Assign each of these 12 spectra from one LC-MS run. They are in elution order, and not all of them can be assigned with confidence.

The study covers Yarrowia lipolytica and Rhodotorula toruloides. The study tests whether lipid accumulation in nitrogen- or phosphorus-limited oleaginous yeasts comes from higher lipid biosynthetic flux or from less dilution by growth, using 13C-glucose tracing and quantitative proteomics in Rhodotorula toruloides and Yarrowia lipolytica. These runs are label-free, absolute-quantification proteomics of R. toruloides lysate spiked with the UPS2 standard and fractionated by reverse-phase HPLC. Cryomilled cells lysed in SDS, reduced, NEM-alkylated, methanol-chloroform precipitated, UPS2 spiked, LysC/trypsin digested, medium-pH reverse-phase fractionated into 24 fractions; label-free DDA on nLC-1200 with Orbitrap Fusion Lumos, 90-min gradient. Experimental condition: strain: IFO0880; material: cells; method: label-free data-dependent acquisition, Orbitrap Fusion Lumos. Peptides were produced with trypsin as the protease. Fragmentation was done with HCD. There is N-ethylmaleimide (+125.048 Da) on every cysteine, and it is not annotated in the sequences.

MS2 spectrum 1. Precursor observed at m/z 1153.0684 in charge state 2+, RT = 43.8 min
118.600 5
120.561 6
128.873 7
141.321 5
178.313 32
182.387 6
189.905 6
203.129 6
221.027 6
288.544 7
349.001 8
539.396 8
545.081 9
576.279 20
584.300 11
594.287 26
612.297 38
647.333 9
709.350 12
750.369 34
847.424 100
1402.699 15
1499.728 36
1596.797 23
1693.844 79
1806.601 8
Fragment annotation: {"584.30": "a7", "594.29": "b7-H2O", "612.30": "b7", "647.33": "y6", "709.35": "b8", "750.37": "y14++", "847.42": "y16++", "1402.70": "y13", "1499.73": "y14", "1596.80": "y15", "1693.84": "y16"}
Candidate sequences: {"PAPSSTAPPPPPPATYETGVQDK": "60%"}

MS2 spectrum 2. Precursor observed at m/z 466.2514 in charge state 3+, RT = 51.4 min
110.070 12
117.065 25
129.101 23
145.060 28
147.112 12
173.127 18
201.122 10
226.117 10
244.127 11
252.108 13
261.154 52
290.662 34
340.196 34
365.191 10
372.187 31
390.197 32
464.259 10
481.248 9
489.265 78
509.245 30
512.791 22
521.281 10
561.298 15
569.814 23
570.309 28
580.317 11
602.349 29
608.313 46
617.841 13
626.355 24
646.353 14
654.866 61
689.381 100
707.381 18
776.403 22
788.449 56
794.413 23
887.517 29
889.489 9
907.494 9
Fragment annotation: {"110.07": "immonium H", "117.07": "a2", "129.10": "y1-H2O", "145.06": "b2", "147.11": "y1", "173.13": "int. SL-CO", "201.12": "int. SL", "244.13": "y2-NH3", "252.11": "int. NH", "261.15": "y2", "365.19": "int. LNH", "372.19": "b4", "390.20": "y3", "464.26": "int. LNHV", "481.25": "a5", "489.27": "y4", "509.25": "b5", "512.79": "y9++", "561.30": "y10-NH3++", "569.81": "y10++", "580.32": "a6", "602.35": "y5", "608.31": "b6", "617.84": "y11-NH3++", "626.36": "y11++", "646.35": "y12-NH3++", "654.87": "y12++", "689.38": "y6", "707.38": "b7", "776.40": "b8-H2O", "788.45": "y7", "794.41": "b8", "887.52": "y8", "889.49": "b9-H2O", "907.49": "b9"}
Candidate sequences: {"SGLNHVVSLVENK selected as M+1": "90%"}
Modified residues: none | Theoretical neutral mass: 1394.7518 Da | Stretches of unproven order: none

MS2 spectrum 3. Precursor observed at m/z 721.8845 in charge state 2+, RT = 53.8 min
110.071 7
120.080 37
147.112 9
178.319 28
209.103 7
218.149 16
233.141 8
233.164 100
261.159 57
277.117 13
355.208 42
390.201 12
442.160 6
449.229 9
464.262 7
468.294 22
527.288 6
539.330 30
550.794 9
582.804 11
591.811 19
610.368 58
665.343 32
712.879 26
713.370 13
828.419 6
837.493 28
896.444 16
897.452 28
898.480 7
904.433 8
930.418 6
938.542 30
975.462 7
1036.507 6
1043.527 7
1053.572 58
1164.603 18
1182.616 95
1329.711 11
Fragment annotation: {"110.07": "immonium H", "120.08": "immonium F", "147.11": "y1", "209.10": "int. HA", "218.15": "y2", "233.16": "a2", "261.16": "b2", "277.12": "int. FE", "355.21": "y3", "390.20": "b3", "468.29": "y4", "527.29": "y10++", "539.33": "y5", "582.80": "y11-H2O++", "591.81": "y11++", "610.37": "y6", "665.34": "y12++", "712.88": "p-H2O++", "713.37": "p-NH3++", "837.49": "y8", "904.43": "b8", "938.54": "y9", "975.46": "b9", "1053.57": "y10", "1164.60": "y11-H2O", "1182.62": "y11"}
Candidate sequences: {"LFEDTNLAAIHAK": "99%"}
Modified residues: none | Theoretical neutral mass: 1441.7565 Da | Specificity: one end was not made by the enzyme | Stretches of unproven order: N6-L7

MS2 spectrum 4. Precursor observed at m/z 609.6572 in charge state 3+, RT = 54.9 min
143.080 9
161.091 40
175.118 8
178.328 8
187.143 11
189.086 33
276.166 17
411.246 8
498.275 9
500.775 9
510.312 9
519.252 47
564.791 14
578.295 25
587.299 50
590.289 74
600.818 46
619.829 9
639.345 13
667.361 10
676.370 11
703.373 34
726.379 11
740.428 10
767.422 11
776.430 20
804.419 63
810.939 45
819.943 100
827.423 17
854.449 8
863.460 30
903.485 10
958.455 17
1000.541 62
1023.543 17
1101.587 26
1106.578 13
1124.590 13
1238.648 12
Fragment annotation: {"161.09": "a2", "175.12": "y1", "189.09": "b2", "276.17": "y2", "500.78": "y9++", "519.25": "y4", "590.29": "y5", "619.83": "y11++", "667.36": "y12-H2O++", "676.37": "y12++", "703.37": "y6", "726.38": "b7", "767.42": "y14-H2O++", "776.43": "y14++", "804.42": "y7", "810.94": "y15-H2O++", "819.94": "y15++", "827.42": "b8", "854.45": "y16-H2O++", "863.46": "y16++", "903.49": "y8", "1000.54": "y9", "1023.54": "b10", "1101.59": "y10", "1106.58": "b11-H2O", "1124.59": "b11", "1238.65": "y11"}
Candidate sequences: {"TSSSLLHTPVTLANETR": "99%"}
Modified residues: none | Theoretical neutral mass: 1825.9534 Da | Specificity: one end was not made by the enzyme | Stretches of unproven order: S4-L5, N14-E15

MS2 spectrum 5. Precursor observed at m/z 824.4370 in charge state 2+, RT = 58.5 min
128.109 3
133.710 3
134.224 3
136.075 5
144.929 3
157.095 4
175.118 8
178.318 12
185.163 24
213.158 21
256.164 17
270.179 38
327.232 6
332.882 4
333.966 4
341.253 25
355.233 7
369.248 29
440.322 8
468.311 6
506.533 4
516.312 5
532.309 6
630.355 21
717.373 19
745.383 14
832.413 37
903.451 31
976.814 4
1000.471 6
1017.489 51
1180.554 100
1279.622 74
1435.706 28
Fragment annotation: {"136.08": "immonium Y", "157.10": "int. VG", "175.12": "y1", "185.16": "a2", "213.16": "b2", "256.16": "int. VGV", "270.18": "b3", "341.25": "a4", "355.23": "int. VGVV", "369.25": "b4", "440.32": "a5", "468.31": "b5", "516.31": "y4", "630.36": "y5", "745.38": "y6", "832.41": "y7", "903.45": "y8", "1000.47": "y9-NH3", "1017.49": "y9", "1180.55": "y10", "1279.62": "y11", "1435.71": "y13"}
Candidate sequences: {"IVGVVYNASN[+0.9840]NELVR": "95%"}
Modified residues: deamidation on N10 | Theoretical neutral mass: 1646.8628 Da | Stretches of unproven order: I1-V2, E12-V14

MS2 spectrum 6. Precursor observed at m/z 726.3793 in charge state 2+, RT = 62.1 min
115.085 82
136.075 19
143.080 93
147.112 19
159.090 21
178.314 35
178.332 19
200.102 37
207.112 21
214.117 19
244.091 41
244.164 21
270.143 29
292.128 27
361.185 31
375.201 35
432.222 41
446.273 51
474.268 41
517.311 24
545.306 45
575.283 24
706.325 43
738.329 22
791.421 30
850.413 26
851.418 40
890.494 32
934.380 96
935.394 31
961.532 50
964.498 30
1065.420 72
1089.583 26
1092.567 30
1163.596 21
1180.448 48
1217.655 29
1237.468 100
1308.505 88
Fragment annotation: {"136.08": "immonium Y", "147.11": "y1", "207.11": "a2", "244.16": "y2", "292.13": "b3", "545.31": "y10++", "575.28": "y5-H2O", "791.42": "y7", "890.49": "y8", "961.53": "y9", "1089.58": "y10", "1217.66": "y12"}
Candidate sequences: {"AYGAQAVVVSFDPK": "99%"}
Modified residues: none | Theoretical neutral mass: 1450.7456 Da | Specificity: one end was not made by the enzyme | Stretches of unproven order: A1-Y2, V8-D12

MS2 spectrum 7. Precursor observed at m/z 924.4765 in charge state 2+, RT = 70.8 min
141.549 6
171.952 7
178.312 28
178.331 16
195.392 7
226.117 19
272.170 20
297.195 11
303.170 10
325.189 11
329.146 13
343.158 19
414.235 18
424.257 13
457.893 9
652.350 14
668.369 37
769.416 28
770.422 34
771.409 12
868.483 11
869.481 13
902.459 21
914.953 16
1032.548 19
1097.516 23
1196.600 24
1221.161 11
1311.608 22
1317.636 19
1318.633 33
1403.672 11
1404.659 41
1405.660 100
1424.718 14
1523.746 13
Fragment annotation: {"226.12": "b3", "325.19": "b4", "424.26": "b5", "1097.52": "y10", "1196.60": "y11", "1311.61": "y12", "1424.72": "y13", "1523.75": "y14"}
Candidate sequences: {"PGAVVIDVGTNYIADSTR": "90%"}
Modified residues: none | Theoretical neutral mass: 1846.9425 Da | Stretches of unproven order: P1-A3, G9-R18

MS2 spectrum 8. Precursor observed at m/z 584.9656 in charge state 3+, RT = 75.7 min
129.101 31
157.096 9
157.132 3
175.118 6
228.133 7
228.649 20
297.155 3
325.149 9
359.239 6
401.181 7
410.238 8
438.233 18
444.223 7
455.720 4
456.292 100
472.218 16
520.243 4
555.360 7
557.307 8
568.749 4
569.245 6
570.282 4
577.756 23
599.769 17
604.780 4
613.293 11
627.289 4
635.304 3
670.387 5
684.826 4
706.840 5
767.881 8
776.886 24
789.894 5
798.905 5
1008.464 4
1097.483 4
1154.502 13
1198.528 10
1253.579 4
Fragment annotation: {"129.10": "a2", "157.10": "b2", "175.12": "y1", "228.13": "b3", "228.65": "y4++", "359.24": "y3", "438.23": "b5-NH3", "456.29": "y4", "555.36": "y5", "670.39": "y6", "706.84": "y12++", "789.89": "y14-H2O++", "798.91": "y14++", "1198.53": "b11"}
Candidate sequences: {"GVAINFVTQEDVPALR with an aluminium ion in place of three protons (+23.958 Da) (unlocalised)": "90%"}

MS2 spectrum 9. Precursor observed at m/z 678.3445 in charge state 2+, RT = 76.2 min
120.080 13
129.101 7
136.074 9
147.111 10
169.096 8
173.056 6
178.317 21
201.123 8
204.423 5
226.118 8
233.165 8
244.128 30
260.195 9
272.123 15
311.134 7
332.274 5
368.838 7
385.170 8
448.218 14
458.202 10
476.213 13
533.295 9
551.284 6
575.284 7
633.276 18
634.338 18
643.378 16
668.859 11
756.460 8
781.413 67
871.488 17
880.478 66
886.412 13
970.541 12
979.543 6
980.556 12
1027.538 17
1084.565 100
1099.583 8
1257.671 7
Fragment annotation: {"120.08": "immonium F", "129.10": "y1-H2O", "147.11": "y1", "173.06": "b2", "244.13": "a3", "260.20": "y2", "272.12": "b3", "311.13": "b4-H2O", "448.22": "a5", "458.20": "b5-H2O", "476.21": "b5", "533.30": "y5", "575.28": "b6", "634.34": "y6", "781.41": "y7", "880.48": "y8", "1027.54": "y9", "1084.57": "y10"}
Candidate sequences: {"GN[+0.9840]VGFVFTSADLK": "98%"}
Modified residues: deamidation on N2 | Theoretical neutral mass: 1354.6769 Da | Stretches of unproven order: G1-N2, S9-D11

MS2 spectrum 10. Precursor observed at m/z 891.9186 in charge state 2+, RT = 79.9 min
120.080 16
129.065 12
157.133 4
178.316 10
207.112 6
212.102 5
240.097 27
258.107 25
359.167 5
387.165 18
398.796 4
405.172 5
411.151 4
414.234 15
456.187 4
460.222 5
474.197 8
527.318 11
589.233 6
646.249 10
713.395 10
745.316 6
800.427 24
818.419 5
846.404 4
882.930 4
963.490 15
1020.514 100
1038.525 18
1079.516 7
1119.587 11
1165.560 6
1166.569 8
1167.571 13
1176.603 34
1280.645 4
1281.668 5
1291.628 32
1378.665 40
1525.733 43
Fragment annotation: none
Candidate sequences: unknown

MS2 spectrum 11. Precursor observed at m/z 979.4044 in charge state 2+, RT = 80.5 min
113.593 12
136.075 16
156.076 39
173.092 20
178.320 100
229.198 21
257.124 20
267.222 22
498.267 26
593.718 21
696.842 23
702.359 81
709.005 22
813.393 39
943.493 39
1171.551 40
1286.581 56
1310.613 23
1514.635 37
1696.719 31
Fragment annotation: {"156.08": "y1", "173.09": "a2", "257.12": "y2", "498.27": "y4", "702.36": "y6", "813.39": "y7-NH3", "943.49": "y8", "1171.55": "y9", "1286.58": "y10", "1514.64": "y11"}
Candidate sequences: {"EAENCDCLQGFQLTH": "99%"}
Modified residues: only the fixed ones | Theoretical neutral mass: 1956.7982 Da | Specificity: one end was not made by the enzyme | Stretches of unproven order: E1-N4, L8-Q9, G10-F11, Q12-L13

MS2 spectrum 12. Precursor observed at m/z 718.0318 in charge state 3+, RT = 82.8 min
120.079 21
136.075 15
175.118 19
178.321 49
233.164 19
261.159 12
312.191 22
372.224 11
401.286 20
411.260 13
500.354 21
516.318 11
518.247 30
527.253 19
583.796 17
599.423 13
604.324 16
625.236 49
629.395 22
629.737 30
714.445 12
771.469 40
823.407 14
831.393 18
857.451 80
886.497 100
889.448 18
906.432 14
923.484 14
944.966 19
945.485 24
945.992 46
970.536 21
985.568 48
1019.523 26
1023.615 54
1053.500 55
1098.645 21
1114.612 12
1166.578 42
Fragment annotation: {"136.08": "immonium Y", "175.12": "y1", "401.29": "y3", "516.32": "y4", "629.40": "y5", "857.45": "y6", "906.43": "b8-NH3", "923.48": "b8", "970.54": "y7"}
Candidate sequences: {"IYHPNINAN[+0.9840]GSICLDILR": "85%"}
Modified residues: deamidation on N9 | Theoretical neutral mass: 2151.0783 Da | Stretches of unproven order: I1-A8, N9-S11